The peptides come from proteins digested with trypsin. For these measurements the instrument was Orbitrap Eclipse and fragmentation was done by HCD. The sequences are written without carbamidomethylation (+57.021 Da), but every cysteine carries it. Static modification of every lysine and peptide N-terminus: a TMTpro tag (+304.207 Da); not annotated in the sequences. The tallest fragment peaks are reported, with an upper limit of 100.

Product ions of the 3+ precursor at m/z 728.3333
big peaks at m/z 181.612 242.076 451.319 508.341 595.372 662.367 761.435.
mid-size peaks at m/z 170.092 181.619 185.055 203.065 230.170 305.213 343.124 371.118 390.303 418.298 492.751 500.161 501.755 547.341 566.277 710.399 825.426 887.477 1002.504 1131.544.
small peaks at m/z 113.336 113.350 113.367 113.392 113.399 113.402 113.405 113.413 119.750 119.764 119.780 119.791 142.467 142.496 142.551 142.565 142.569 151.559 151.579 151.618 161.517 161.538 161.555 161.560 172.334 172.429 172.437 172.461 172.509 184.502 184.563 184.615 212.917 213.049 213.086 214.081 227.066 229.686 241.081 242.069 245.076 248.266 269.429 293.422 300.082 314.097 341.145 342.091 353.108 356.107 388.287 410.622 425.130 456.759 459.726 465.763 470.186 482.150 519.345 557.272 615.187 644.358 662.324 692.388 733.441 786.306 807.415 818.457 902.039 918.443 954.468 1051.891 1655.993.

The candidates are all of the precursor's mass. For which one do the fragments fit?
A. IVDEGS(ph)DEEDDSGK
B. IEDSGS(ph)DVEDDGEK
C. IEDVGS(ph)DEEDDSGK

Select C (IEDVGS(ph)DEEDDSGK). In terms of matched b and y ions, the counts are 9 for A, 4 for B and 11 for C.

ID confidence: 99%
Explained peaks: b3 (662.367), b4 (761.435), y2 (508.341), y3 (595.372), y1 (451.319), b1 (418.298), y4 (710.399), b7-98 (1002.504), b2 (547.341), y5 (825.426), tag ion (305.213), a1 (390.303), b8-98 (1131.544), b6-98 (887.477), internal DS-18 (185.055), internal DS (203.065), y6 (954.468), a4 (733.441), y5-18 (807.415), b3-18 (644.358), y4-18 (692.388), internal ED (245.076), b5 (818.457), a2 (519.345), internal ED-18 (227.066)